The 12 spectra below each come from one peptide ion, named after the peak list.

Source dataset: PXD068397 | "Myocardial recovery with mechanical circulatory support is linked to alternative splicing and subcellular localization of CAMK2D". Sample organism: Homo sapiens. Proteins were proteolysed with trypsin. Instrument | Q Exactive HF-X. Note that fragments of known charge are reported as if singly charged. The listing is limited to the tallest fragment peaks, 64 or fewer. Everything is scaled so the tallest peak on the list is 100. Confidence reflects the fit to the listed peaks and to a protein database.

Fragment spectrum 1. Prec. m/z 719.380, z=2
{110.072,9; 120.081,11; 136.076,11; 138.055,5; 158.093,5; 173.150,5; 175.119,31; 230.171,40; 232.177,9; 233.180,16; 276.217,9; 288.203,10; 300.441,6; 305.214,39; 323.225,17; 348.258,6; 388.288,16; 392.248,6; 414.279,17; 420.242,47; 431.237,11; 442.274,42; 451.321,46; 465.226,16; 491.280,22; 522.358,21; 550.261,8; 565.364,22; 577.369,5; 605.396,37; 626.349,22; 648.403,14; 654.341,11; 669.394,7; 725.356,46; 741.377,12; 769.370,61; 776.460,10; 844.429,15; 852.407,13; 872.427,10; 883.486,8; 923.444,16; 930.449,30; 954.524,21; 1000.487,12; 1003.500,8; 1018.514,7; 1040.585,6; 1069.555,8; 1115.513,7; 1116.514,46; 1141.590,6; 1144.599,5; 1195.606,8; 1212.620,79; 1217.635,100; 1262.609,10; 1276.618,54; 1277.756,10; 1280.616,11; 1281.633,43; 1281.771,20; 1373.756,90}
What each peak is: 451.321 y_1 +K(tmtpro), 522.358 y_2 +A, 669.394 y_3 +M(ox), 1018.514 y_6 +AYD, 420.242 b_1 +(tmtpro)-D, 491.280 b_2 +A, 654.341 b_3 +Y, 769.370 b_4 +D, 605.396 y_3-CH4SO, 883.486 y_5-CH4SO, 954.524 y_6-CH4SO, 852.407 b_5-CH4SO, 923.444 b_6-CH4SO, 392.248 a_1, 626.349 a_3, 741.377 a_4, 136.076 immonium Y, 305.214 tag ion
Sequences that fit:
1. (tmtpro)-DAYDM(ox)AK(tmtpro) 0.99
Measured neutral mass: 1436.745 Da

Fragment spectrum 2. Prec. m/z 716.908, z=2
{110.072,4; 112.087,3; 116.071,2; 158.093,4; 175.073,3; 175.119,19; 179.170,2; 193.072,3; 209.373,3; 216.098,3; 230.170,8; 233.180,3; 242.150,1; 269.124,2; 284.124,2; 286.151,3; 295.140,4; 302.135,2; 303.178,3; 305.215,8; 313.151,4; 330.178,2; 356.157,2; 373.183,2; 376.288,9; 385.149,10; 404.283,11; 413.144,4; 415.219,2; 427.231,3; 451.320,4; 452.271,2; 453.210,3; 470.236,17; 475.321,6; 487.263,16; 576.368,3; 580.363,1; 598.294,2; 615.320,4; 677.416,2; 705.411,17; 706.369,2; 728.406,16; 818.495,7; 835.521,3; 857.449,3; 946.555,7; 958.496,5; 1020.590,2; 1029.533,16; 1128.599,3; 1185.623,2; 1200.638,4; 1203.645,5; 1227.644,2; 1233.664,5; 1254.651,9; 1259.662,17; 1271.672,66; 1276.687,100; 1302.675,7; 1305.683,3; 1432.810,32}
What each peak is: 175.119 y_1 +R, 303.178 y_2 +Q, 487.263 y_4 +PS, 615.320 y_5 +Q, 728.406 y_6 +L, 857.449 y_7 +E, 958.496 y_8 +T, 1029.533 y_9 +A, 404.283 b_1 +(tmtpro)-V, 475.321 b_2 +A, 576.368 b_3 +T, 705.411 b_4 +E, 818.495 b_5 +L, 946.555 b_6 +Q, 158.093 y_1-NH3, 286.151 y_2-NH3, 373.183 y_3-NH3, 470.236 y_4-NH3, 598.294 y_5-NH3, 376.288 a_1, 677.416 a_4, 1432.810 parent, 284.124 internal ATE-H2O, 295.140 internal QPS-H2O, 302.135 internal ATE, 313.151 internal QPS, 415.219 internal ATEL, 112.087 immonium R-NH3, 305.215 tag ion
Sequences that fit:
1. (tmtpro)-VATELQPSQR 0.99
Measured neutral mass: 1431.801 Da

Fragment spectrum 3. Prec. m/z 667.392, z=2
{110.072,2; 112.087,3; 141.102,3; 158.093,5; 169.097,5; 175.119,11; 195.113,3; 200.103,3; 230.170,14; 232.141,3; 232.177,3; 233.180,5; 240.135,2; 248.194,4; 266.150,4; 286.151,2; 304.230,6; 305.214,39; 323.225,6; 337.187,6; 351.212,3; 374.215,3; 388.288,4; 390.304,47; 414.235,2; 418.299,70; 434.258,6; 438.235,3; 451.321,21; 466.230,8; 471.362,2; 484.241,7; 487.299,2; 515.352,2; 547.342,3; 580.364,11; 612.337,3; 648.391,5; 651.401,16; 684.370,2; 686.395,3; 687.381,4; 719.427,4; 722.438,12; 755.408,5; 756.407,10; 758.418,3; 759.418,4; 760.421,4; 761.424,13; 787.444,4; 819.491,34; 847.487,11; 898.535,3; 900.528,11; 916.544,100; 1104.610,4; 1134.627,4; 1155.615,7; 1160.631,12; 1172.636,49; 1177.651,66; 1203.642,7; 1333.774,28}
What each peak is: 175.119 y_1 +R, 232.141 y_2 +G, 374.215 y_4 +AA, 487.299 y_5 +I, 686.395 y_7 +AQ, 787.444 y_8 +T, 900.528 y_9 +L, 434.258 b_1 +(tmtpro)-E, 547.342 b_2 +L, 648.391 b_3 +T, 719.427 b_4 +A, 847.487 b_5 +Q, 158.093 y_1-NH3, 286.151 y_3-NH3, 819.491 a_5, 1333.774 parent, 112.087 immonium R-NH3, 305.214 tag ion
Sequences that fit:
1. (tmtpro)-ELTAQIAAGR 0.90
Measured neutral mass: 1332.769 Da

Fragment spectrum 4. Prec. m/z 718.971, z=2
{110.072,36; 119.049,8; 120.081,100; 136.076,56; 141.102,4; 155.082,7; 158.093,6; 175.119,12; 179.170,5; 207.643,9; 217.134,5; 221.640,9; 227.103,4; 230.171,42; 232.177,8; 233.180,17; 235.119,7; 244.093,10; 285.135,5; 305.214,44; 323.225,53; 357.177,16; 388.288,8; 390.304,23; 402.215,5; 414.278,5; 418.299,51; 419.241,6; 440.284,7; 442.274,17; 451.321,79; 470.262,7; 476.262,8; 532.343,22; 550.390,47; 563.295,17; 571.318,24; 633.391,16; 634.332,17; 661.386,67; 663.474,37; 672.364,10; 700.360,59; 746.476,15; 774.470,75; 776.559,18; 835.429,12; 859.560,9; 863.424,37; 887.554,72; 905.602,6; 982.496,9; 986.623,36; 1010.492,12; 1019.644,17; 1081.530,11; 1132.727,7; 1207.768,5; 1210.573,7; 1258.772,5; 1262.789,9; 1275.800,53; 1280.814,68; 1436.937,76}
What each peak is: 451.321 y_1 +K(tmtpro), 550.390 y_2 +V, 663.474 y_3 +L, 776.559 y_4 +L, 905.602 y_5 +E, 1019.644 y_6 +N, 418.299 b_1 +(tmtpro)-L, 532.343 b_2 +N, 661.386 b_3 +E, 774.470 b_4 +L, 887.554 b_5 +L, 986.623 b_6 +V, 390.304 a_1, 633.391 a_3, 746.476 a_4, 859.560 a_5, 1436.937 parent, 357.177 internal NEL, 470.262 internal NELL, 305.214 tag ion
Sequences that fit:
1. (tmtpro)-LNELLVK(tmtpro) 0.99
Measured neutral mass: 1435.927 Da

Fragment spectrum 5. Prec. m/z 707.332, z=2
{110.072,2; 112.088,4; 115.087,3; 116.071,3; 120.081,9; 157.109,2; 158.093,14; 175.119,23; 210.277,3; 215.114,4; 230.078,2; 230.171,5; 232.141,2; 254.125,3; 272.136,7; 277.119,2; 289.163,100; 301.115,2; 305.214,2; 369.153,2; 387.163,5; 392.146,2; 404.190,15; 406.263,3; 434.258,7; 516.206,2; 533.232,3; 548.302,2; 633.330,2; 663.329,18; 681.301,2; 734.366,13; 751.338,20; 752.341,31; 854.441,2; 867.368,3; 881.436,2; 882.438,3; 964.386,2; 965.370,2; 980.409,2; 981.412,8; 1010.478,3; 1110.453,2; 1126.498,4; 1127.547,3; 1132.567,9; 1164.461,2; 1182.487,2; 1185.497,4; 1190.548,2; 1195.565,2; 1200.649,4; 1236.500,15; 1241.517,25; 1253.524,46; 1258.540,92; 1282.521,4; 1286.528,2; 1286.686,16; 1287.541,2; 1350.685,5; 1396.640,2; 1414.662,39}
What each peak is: 175.119 y_1 +R, 232.141 y_2 +G, 289.163 y_3 +G, 404.190 y_4 +D, 533.232 y_5 +E, 751.338 y_7 +AF, 980.409 y_9 +ND, 434.258 b_1 +(tmtpro)-E, 548.302 b_2 +N, 663.329 b_3 +D, 734.366 b_4 +A, 881.436 b_5 +F, 1010.478 b_6 +E, 157.109 y_1-H2O, 158.093 y_1-NH3, 215.114 y_2-NH3, 272.136 y_3-NH3, 387.163 y_4-NH3, 516.206 y_5-NH3, 406.263 a_1, 230.078 internal ND, 277.119 internal FE, 301.115 internal NDA, 392.146 internal FED, 112.088 immonium R-NH3, 120.081 immonium F, 305.214 tag ion
Sequences that fit:
1. (tmtpro)-ENDAFEDGGR 0.99
Measured neutral mass: 1412.649 Da

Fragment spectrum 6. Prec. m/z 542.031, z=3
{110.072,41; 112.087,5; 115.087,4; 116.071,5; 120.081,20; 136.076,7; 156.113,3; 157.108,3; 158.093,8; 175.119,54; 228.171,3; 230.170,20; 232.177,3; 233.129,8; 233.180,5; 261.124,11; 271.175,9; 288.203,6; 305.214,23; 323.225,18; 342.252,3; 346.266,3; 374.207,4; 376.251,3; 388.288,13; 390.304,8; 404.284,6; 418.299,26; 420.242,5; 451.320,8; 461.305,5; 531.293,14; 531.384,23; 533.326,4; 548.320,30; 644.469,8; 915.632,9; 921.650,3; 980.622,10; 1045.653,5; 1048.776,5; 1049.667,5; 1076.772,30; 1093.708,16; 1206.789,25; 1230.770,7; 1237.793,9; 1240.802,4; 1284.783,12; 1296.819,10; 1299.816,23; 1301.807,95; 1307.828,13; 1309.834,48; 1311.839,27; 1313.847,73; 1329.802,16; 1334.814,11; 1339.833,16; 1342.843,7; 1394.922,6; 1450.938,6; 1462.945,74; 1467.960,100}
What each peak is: 175.119 y_1 +R, 288.203 y_2 +L, 548.320 y_4 +PY, 980.622 y_5 +K(tmtpro), 1093.708 y_6 +I, 1206.789 y_7 +I, 418.299 b_1 +(tmtpro)-L, 531.384 b_2 +I, 644.469 b_3 +I, 1076.772 b_4 +K(tmtpro), 157.108 y_1-H2O, 158.093 y_1-NH3, 271.175 y_2-NH3, 531.293 y_4-NH3, 390.304 a_1, 1048.776 a_4, 374.207 internal PYL, 112.087 immonium R-NH3, 136.076 immonium Y, 305.214 tag ion
Sequences that fit:
1. (tmtpro)-LIIK(tmtpro)PYLR 0.99
Measured neutral mass: 1623.071 Da

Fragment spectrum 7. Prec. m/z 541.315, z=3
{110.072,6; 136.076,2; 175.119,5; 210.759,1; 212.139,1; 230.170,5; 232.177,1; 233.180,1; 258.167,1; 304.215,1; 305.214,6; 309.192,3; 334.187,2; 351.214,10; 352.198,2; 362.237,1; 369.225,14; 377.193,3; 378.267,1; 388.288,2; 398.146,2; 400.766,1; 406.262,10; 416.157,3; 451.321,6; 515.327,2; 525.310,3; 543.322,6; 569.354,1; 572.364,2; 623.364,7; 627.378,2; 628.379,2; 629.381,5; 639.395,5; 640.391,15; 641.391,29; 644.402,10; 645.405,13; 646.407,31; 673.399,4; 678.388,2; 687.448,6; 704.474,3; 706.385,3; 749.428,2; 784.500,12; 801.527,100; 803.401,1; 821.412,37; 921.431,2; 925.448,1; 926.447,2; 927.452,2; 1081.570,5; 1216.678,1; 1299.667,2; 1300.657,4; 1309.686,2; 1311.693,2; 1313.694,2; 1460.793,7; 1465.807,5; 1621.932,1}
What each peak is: 451.321 y_1 +K(tmtpro), 304.215 y_2 2+ +R, 704.474 y_3 +P, 801.527 y_4 +P, 1216.678 y_7 +HYD, 406.262 b_1 +(tmtpro)-T, 543.322 b_2 +H, 706.385 b_3 +Y, 821.412 b_4 +D, 687.448 y_3-NH3, 784.500 y_4-NH3, 525.310 b_2-H2O, 803.401 b_4-H2O, 378.267 a_1, 515.327 a_2, 678.388 a_3, 1621.932 parent, 351.214 internal PPR, 416.157 internal HYD, 110.072 immonium H, 136.076 immonium Y, 305.214 tag ion
Sequences that fit:
1. (tmtpro)-THYDPPRK(tmtpro) 0.99
Measured neutral mass: 1620.923 Da

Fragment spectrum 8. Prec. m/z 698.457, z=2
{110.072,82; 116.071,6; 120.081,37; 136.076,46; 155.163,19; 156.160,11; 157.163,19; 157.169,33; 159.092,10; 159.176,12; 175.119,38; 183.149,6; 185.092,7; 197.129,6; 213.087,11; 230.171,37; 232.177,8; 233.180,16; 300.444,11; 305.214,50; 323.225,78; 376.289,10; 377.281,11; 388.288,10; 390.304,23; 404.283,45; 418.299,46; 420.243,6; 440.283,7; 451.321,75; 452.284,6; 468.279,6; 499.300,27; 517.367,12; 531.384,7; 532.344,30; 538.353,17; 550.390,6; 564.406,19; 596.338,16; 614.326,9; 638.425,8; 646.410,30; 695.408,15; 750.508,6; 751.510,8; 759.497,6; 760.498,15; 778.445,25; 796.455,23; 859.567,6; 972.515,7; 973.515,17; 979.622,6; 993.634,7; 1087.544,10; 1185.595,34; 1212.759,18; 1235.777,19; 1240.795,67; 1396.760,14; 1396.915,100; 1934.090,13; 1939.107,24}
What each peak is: 451.321 y_1 +K(tmtpro), 538.353 y_2 +S, 750.508 y_4 +LV, 418.299 b_1 +(tmtpro)-I, 531.384 b_2 +I, 646.410 b_3 +D, 759.497 b_4 +L, 390.304 a_1, 305.214 tag ion
Sequences that fit:
1. (tmtpro)-IIDLVSK(tmtpro) 0.90
Measured neutral mass: 1394.899 Da

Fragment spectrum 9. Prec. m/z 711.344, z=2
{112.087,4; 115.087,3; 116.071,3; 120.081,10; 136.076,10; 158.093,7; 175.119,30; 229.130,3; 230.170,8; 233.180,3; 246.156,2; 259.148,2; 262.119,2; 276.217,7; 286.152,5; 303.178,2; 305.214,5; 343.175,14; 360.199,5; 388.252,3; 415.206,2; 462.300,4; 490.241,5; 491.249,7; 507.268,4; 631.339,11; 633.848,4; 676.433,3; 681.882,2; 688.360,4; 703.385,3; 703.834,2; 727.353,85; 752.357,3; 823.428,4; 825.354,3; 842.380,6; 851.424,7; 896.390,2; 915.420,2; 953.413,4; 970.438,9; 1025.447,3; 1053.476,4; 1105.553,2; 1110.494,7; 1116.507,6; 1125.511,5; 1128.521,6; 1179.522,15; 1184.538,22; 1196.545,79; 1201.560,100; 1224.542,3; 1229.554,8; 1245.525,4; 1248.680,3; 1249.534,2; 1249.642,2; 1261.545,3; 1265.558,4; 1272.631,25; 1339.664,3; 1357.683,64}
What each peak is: 175.119 y_1 +R, 246.156 y_2 +A, 303.178 y_3 +G, 360.199 y_4 +G, 507.268 y_5 +F, 727.353 y_7 +GY, 842.380 y_8 +D, 970.438 y_9 +Q, 752.357 b_4, 915.420 b_5 +Y, 158.093 y_1-NH3, 229.130 y_2-NH3, 286.152 y_3-NH3, 343.175 y_4-NH3, 490.241 y_5-NH3, 825.354 y_8-NH3, 953.413 y_9-NH3, 631.339 b_3-CH4SO, 688.360 b_4-CH4SO, 851.424 b_5-CH4SO, 1229.554 b_9-H2O, 262.119 internal FGG, 112.087 immonium R-NH3, 120.081 immonium F, 136.076 immonium Y, 305.214 tag ion
Sequences that fit:
1. (tmtpro)-M(ox)QDGYFGGAR 0.99
Measured neutral mass: 1420.673 Da

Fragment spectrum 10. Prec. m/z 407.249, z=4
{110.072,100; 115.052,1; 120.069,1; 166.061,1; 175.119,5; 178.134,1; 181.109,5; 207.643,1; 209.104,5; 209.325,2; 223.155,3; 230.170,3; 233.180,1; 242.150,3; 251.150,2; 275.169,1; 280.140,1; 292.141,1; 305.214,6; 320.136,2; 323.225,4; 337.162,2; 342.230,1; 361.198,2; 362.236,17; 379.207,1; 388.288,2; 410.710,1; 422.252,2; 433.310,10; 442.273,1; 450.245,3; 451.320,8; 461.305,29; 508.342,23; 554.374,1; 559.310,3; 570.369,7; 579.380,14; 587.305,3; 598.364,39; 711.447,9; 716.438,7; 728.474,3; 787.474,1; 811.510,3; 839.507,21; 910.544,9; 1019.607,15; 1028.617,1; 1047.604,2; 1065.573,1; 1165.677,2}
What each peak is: 451.320 y_1 +K(tmtpro), 508.342 y_2 +G, 579.380 y_3 +A, 716.438 y_4 +H, 787.474 y_5 +A, 1028.617 y_7 +IQ, 1165.677 y_8 +H, 422.252 y_9 3+ +V, 362.236 b_1 +(tmtpro)-G, 461.305 b_2 +V, 598.364 b_3 +H, 711.447 b_4 +I, 839.507 b_5 +Q, 910.544 b_6 +A, 1047.604 b_7 +H, 433.310 a_2, 570.369 a_3, 811.510 a_5, 1019.607 a_7, 181.109 internal AH-CO, 209.104 internal AH, 223.155 internal HI-CO, 242.150 internal IQ, 251.150 internal HI, 280.140 internal AHA, 337.162 internal QAH, 379.207 internal HIQ, 450.245 internal HIQA, 110.072 immonium H, 305.214 tag ion
Sequences that fit:
1. (tmtpro)-GVHIQAHAGK(tmtpro) 0.99
Measured neutral mass: 1624.967 Da

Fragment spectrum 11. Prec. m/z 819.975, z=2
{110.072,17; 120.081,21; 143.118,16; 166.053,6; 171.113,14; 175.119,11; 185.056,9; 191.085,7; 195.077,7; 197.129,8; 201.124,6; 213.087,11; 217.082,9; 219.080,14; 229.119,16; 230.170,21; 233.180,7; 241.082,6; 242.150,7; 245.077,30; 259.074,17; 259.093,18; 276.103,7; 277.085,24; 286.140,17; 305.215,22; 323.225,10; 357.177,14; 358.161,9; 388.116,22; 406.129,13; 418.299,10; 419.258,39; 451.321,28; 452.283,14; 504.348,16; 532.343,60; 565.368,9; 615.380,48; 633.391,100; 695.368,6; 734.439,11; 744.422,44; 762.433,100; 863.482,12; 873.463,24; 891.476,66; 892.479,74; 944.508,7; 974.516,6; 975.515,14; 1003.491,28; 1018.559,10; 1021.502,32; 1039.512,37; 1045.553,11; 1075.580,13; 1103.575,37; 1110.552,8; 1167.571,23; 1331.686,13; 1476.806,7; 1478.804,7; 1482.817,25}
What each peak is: 451.321 y_1 +K(tmtpro), 452.283 b_1 +(tmtpro)-F, 565.368 b_2 +L, 944.508 b_5 +YSE, 120.081 immonium F, 305.215 tag ion
Sequences that fit:
1. (tmtpro)-FLYSELMK(tmtpro) 0.90
Measured neutral mass: 1637.935 Da

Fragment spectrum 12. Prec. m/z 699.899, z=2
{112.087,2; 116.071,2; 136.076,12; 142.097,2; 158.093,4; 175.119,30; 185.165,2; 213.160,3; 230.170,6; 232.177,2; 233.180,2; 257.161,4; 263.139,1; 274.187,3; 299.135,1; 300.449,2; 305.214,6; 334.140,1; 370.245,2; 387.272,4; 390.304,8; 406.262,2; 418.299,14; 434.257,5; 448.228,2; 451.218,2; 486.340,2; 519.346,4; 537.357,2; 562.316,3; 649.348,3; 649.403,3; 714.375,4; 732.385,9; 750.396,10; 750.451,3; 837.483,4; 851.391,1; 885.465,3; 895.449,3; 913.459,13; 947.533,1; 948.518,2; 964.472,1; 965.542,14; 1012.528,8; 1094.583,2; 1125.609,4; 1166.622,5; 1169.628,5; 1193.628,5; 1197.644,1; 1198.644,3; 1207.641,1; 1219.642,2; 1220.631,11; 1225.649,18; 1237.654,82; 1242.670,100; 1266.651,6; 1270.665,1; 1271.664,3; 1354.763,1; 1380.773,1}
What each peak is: 175.119 y_1 +R, 274.187 y_2 +V, 387.272 y_3 +L, 486.340 y_4 +V, 649.403 y_5 +Y, 750.451 y_6 +T, 837.483 y_7 +S, 965.542 y_8 +Q, 434.257 b_1 +(tmtpro)-E, 562.316 b_2 +Q, 649.348 b_3 +S, 750.396 b_4 +T, 913.459 b_5 +Y, 1012.528 b_6 +V, 1125.609 b_7 +L, 158.093 y_1-NH3, 257.161 y_2-NH3, 370.245 y_3-NH3, 947.533 y_8-H2O, 948.518 y_8-NH3, 732.385 b_4-H2O, 895.449 b_5-H2O, 406.262 a_1, 885.465 a_5, 451.218 internal STYV, 112.087 immonium R-NH3, 136.076 immonium Y, 305.214 tag ion
Sequences that fit:
1. (tmtpro)-EQSTYVLVR 0.99
Measured neutral mass: 1397.783 Da